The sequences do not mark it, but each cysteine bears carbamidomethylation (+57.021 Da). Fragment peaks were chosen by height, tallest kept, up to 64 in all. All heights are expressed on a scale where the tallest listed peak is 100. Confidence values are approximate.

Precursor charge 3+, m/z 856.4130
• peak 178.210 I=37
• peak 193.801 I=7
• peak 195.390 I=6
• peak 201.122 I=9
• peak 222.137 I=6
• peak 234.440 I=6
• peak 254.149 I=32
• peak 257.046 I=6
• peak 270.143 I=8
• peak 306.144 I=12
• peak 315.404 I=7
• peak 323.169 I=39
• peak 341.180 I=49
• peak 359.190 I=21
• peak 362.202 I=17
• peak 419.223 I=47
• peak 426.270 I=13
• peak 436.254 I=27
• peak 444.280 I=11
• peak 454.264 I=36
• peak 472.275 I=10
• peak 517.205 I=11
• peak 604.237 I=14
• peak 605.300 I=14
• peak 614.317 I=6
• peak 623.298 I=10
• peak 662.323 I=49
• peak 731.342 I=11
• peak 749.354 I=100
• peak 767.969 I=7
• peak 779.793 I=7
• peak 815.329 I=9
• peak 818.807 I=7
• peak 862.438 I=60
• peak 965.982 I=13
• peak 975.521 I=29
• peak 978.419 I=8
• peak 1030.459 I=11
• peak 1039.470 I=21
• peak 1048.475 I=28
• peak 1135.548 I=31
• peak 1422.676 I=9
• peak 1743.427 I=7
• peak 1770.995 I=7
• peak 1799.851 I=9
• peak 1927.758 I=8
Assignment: ASISLPTSCASAGTQCLISGWGNTK
How sure: fairly high, 90%
Error: +0.6 ppm
Explained intensity: 68%
Backbone bonds with an ion: 10 of 24
Protein's organism: Bos taurus
Observed mass: 2566.217 Da
Matched peaks:
y7 749.354
y8 862.438
b4-H2O 341.180
y6 662.323
y4 419.223
b5-H2O 454.264
b3-H2O 254.149
y10 1135.548
y9 975.521
y20(2+) 1048.475
y20-H2O(2+) 1039.470
b4 359.190
y3 362.202
internal-PTSCAS 604.237
y5 605.300
internal-PTSCA 517.205
a5 444.280
y7-H2O 731.342
y11-H2O(2+) 623.298
b5 472.275
internal-SI 201.122

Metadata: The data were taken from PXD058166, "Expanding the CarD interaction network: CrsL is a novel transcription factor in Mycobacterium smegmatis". Sample origin: Mycolicibacterium smegmatis. Sample details: material: cells; genotype: CarD-FLAG; treatment: anhydrotetracycline induction; dose: 1 ng/mL anhydrotetracycline; time: exponential phase (6 h); medium: Middlebrook 7H9 with 0.2% glycerol and 0.05% Tween 80; extract: anti-FLAG immunoprecipitation eluate. The proteins had been digested by trypsin. Run on Orbitrap Fusion Lumos, fragmented with HCD.